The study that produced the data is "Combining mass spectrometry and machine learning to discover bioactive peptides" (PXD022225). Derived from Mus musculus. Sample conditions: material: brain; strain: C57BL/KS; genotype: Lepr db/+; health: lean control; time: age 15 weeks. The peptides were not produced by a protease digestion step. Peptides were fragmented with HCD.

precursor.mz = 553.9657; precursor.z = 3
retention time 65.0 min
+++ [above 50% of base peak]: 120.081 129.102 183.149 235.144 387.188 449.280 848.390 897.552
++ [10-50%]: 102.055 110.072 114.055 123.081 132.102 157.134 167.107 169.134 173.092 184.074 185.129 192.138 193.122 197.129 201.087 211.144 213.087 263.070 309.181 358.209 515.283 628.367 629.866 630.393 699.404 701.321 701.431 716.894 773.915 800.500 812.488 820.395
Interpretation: (ac)-ANSERTFIAIKPDGV (confidence 99%)
PTMs: acetylation on the N-terminus
Elemental formula: C73H118N20O24
Observed mass: 1658.875 Da
Fragment ions:
102.06  immonium E
114.06  b(1)
120.08  immonium F
387.19  y(4)
515.28  y(5)
628.37  y(6)
699.40  y(7)
701.32  b(6)
716.89  y(13)²⁺
773.92  y(14)²⁺
812.49  y(8)
820.40  a(7)
848.39  b(7)